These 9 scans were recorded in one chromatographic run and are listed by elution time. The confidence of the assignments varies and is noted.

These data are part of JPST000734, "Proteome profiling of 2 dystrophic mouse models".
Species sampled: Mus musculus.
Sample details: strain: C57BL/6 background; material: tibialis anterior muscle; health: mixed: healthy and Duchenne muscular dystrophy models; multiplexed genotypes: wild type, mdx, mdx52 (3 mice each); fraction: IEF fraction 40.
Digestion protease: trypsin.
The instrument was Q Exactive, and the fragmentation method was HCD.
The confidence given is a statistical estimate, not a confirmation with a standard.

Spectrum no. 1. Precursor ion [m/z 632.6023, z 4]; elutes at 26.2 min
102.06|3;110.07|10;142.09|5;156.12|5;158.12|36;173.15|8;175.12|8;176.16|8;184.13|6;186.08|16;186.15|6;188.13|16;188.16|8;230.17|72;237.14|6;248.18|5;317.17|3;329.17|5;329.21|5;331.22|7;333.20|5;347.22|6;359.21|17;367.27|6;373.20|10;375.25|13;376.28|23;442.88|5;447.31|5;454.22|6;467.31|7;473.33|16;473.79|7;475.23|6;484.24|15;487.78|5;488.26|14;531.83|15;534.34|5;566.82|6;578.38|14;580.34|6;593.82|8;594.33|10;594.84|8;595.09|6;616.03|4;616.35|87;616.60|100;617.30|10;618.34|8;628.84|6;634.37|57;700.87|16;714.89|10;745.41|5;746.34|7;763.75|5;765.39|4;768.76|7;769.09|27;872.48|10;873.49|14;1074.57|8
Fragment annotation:
y1 +K[TMT6plex]: 376.28
y2^2 +K[TMT6plex]: 367.27
y4^2 +AE: 467.31
y5^2 +E: 531.83
b1 +[TMT6plex]-E: 359.21
b2 +E: 488.26
b3 +E: 617.30
b4^2 +K[TMT6plex]: 487.78
y6-H2O^2: 580.34
a1: 331.22
parent-CH4SO^4: 616.35
E immonium: 102.06
tag ion: 230.17
parent-CH4SO^4 iso1: 616.60
Sequence: [TMT6plex]-EEEK[TMT6plex]M[Oxidation]EVDEAEK[TMT6plex]K[TMT6plex] with an M+1 precursor
How sure: 90%
Alternative assignments: nothing close
Protein match: 26S proteasome non-ATPase regulatory subunit 1 (Psmd1, Q3TXS7); Species: Mus musculus; Order not fixed by the main ion series: M5-D8, A10-E11

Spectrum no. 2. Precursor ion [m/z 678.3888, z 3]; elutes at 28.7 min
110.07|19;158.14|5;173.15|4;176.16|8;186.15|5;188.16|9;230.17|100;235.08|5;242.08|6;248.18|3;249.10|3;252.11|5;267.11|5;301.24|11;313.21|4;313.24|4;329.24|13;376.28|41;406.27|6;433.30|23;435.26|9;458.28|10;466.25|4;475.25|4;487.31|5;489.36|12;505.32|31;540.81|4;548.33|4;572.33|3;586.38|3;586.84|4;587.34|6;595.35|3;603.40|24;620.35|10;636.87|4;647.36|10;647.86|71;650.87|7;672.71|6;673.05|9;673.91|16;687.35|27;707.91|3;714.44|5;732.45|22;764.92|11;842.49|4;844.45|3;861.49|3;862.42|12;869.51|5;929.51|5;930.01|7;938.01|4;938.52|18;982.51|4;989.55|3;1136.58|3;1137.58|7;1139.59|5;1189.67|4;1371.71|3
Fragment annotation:
y1 +K[TMT6plex]: 376.28
y2 +E: 505.32
y3 +D: 620.35
y5 +QL: 861.49
y6 +Q: 989.55
y7^2 +K[TMT6plex]: 673.91
b1 +[TMT6plex]-V: 329.24
b2 +E: 458.28
b3 +N: 572.33
b4 +D: 687.35
b6^2 +K[TMT6plex]Q: 586.84
b7^2 +Q: 650.87
b9^2 +LD: 764.92
y2-H2O: 487.31
y5-NH3: 844.45
a1: 301.24
parent-NH3^3: 672.71
internal NDK[TMT6plex]: 587.34
tag ion: 230.17
parent-NH3^3 iso1: 673.05
Sequence: [TMT6plex]-VENDK[TMT6plex]QQLDEK[TMT6plex]
How sure: 99%
Alternative assignments: nothing close
Protein match: Myosin-1 (Myh1, Q5SX40); Species: Mus musculus; Order not fixed by the main ion series: none

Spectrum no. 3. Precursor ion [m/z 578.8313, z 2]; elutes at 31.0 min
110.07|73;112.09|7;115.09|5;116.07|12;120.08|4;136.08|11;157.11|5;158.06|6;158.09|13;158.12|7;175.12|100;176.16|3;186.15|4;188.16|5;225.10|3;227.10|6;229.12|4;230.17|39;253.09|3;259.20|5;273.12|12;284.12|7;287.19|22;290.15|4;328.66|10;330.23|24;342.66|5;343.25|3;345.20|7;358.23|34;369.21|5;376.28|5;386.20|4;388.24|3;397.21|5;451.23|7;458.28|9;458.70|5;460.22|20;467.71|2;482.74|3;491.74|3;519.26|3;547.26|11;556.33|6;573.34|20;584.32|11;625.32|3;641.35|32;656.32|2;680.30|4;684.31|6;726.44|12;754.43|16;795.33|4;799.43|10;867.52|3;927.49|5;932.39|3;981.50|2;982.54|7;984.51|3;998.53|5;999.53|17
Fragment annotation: none made
Sequence: no confident match

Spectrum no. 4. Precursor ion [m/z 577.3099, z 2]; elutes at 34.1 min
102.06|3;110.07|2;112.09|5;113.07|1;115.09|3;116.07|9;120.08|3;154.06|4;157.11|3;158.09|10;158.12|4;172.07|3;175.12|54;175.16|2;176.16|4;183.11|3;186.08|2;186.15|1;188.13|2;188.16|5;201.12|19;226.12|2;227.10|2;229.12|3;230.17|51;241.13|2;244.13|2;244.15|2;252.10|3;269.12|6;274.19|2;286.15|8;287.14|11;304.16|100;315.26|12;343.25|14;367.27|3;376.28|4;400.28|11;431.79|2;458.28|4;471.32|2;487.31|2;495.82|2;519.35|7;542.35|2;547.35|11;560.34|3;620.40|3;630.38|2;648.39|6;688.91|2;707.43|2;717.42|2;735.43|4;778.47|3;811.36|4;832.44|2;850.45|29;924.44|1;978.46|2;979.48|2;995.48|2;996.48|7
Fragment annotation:
y1 +R: 175.12
y2 +E: 304.16
y7: 811.36
b1 +[TMT6plex]-L: 343.25
b2 +G: 400.28
b3 +A: 471.32
b6 +LLD[Cation:Ca]: 850.45
y1-H2O: 157.11
y1-NH3: 158.09
y2-H2O: 286.15
y2-NH3: 287.14
b6-H2O: 832.44
a1: 315.26
E immonium: 102.06
R-NH3 immonium: 112.09
tag ion: 230.17
Sequence: [TMT6plex]-LGALLDER and a calcium ion in place of two protons (+37.947 Da), position not fixed by the fragments
How sure: 90%
Alternative assignments: nothing close
Protein match: Golgin subfamily A member 4 (Golga4, Q91VW5); Species: Mus musculus

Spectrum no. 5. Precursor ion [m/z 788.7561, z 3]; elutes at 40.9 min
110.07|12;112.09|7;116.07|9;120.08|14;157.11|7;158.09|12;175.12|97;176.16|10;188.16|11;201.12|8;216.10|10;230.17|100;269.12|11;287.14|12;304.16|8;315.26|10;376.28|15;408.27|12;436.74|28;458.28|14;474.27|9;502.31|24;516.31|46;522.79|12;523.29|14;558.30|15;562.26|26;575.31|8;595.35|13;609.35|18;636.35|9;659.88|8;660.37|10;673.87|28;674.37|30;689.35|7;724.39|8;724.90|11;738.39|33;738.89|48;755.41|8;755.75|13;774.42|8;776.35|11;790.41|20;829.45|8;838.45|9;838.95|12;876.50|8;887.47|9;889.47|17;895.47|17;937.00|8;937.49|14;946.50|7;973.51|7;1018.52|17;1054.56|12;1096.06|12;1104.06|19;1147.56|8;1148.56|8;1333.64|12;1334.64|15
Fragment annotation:
y1 +R: 175.12
y2 +E: 304.16
y4 +AV: 474.27
y5 +T: 575.31
y7 +TN: 790.41
y8 +V: 889.47
y9 +E: 1018.52
y10 +E: 1147.56
y11 +W: 1333.64
b1 +[TMT6plex]-K[Succinyl]: 458.28
b2^2 +K[TMT6plex]: 408.27
b4^2 +SE: 516.31
b5^2 +W: 609.35
b6^2 +E: 673.87
b7^2 +E: 738.39
b9^2 +VT: 838.45
b10^2 +N: 895.47
y1-H2O: 157.11
y1-NH3: 158.09
y2-NH3: 287.14
b9-H2O^2: 829.45
b11-H2O^2: 937.00
internal VT: 201.12
internal TN: 216.10
R-NH3 immonium: 112.09
tag ion: 230.17
b6^2 iso1: 674.37
b7^2 iso1: 738.89
b9^2 iso1: 838.95
b11-H2O^2 iso1: 937.49
y10 iso1: 1148.56
y11 iso1: 1334.64
Sequence: [TMT6plex]-K[Succinyl]K[TMT6plex]SEWEEVTNTAVER
How sure: 90%
Alternative assignments: nothing close
Protein match: Titin (Ttn, A2ASS6); Species: Mus musculus; Order not fixed by the main ion series: S3-E4, A12-V13

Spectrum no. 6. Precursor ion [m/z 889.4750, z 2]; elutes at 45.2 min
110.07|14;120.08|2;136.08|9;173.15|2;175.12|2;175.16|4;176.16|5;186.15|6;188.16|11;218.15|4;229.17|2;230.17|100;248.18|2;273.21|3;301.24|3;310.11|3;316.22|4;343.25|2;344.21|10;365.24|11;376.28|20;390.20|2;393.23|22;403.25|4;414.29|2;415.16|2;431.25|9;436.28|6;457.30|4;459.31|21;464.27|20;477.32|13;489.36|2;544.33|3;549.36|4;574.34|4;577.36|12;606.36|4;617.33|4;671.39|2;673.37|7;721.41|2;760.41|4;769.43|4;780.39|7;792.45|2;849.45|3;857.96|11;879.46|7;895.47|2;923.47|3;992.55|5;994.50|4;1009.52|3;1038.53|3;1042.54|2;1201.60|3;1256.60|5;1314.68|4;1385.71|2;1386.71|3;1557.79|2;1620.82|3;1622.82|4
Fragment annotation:
y1 +K[TMT6plex]: 376.28
y2 +T: 477.32
y3 +E: 606.36
y4 +Y: 769.43
y7 +D[Dehydrated]AT: 1038.53
y8 +Y: 1201.60
y9 +L: 1314.68
y10 +A: 1385.71
b1 +[TMT6plex]-Y: 393.23
b2 +A: 464.27
b3 +L: 577.36
b7: 1009.52
y2-H2O: 459.31
a1: 365.24
a2: 436.28
a3: 549.36
Y immonium: 136.08
tag ion: 230.17
y10 iso1: 1386.71
Sequence: [TMT6plex]-YALYD[Dehydrated]ATYETK[TMT6plex]
How sure: 70%
Alternative assignments: [TMT6plex]-YALYDAT[Dehydrated]YETK[TMT6plex] (20%)
The site of the modification is ambiguous.

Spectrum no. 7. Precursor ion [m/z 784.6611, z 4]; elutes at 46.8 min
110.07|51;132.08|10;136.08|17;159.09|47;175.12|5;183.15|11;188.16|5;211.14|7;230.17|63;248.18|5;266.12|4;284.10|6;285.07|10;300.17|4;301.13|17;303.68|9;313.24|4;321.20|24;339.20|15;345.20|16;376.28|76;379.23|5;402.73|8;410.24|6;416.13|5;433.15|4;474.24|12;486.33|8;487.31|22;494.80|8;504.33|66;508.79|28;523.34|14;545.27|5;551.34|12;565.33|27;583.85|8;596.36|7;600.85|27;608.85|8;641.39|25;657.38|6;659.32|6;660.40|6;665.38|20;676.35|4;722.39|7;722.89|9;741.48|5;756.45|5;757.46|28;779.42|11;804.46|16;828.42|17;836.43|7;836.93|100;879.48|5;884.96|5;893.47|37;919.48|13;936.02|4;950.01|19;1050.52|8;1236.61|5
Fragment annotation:
y1 +K[TMT6plex]: 376.28
y2 +Q: 504.33
y3 +H: 641.39
y3^2: 321.20
y4 +Y: 804.46
y4^2: 402.73
y5 +D: 919.48
y6 +M: 1050.52
y7 +W: 1236.61
b1 +[TMT6plex]-D: 345.20
b2 +E: 474.24
b3 +A: 545.27
b4 +N: 659.32
b5^2 +K[TMT6plex]: 508.79
b6^2 +I: 565.33
b7^2 +A: 600.85
b8^2 +E: 665.38
b9^2 +N: 722.39
b10^2 +N: 779.42
b11^2 +D: 836.93
b12^2 +L: 893.47
b13^2 +L: 950.01
y2-H2O: 486.33
y2-NH3: 487.31
b11-NH3^2: 828.42
b12-NH3^2: 884.96
internal HQ: 266.12
internal LW: 300.17
internal YH: 301.13
internal WMD: 433.15
H immonium: 110.07
Y immonium: 136.08
W immonium: 159.09
tag ion: 230.17
b9^2 iso1: 722.89
Sequence: [TMT6plex]-DEANK[TMT6plex]IAENNDLLWMDYHQK[TMT6plex] with an M+1 precursor
How sure: 99%
Alternative assignments: nothing close
Protein match: Myc box-dependent-interacting protein 1 (Bin1, O08539); Species: Mus musculus; Order not fixed by the main ion series: none

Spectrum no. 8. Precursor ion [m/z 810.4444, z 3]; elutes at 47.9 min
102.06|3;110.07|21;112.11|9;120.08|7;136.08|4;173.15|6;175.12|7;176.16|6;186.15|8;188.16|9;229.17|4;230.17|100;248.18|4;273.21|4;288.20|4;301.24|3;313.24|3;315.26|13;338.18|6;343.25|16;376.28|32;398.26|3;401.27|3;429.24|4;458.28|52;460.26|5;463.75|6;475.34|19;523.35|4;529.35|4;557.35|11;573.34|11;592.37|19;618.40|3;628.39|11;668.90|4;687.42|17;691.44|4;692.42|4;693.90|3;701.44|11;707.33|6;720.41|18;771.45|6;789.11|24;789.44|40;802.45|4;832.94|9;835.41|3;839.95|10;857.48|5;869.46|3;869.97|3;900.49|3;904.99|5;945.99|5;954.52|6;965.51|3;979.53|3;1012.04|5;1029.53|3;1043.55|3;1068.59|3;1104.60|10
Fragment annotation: none made
Sequence: none found

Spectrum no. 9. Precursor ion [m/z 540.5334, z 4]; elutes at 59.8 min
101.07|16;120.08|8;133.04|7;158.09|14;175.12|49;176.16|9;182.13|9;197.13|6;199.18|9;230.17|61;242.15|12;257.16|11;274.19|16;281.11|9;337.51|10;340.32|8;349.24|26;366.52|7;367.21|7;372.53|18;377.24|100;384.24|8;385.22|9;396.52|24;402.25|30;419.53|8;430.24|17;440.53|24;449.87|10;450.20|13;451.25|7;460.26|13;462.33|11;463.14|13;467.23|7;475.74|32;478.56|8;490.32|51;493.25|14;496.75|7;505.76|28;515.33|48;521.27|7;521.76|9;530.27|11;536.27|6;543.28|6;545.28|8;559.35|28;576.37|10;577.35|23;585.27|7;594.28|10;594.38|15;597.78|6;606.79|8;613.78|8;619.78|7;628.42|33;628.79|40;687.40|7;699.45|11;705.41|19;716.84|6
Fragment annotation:
y1 +R: 175.12
y2 +V: 274.19
y3 +Q: 402.25
y4 +L: 515.33
y5 +L: 628.42
y6 +A: 699.45
y10^2: 606.79
b1 +[TMT6plex]-F: 377.24
b2 +L: 490.32
b3 +S: 577.35
b4 +Q: 705.41
y1-NH3: 158.09
y2-NH3: 257.16
y3-H2O: 384.24
y3-NH3: 385.22
y10-H2O^2: 597.78
b3-H2O: 559.35
b4-H2O: 687.40
a1: 349.24
a2: 462.33
parent-NH3^4: 536.27
internal QI: 242.15
Q immonium: 101.07
F immonium: 120.08
C(cam) immonium: 133.04
tag ion: 230.17
Sequence: [TMT6plex]-FLSQIESDC[Carbamidomethyl]LALLQVR, carrying a calcium ion in place of two protons (+37.947 Da) at an undetermined site
How sure: 90%
Alternative assignments: nothing close
Protein match: Hexokinase-2 (Hk2, O08528); Species: Mus musculus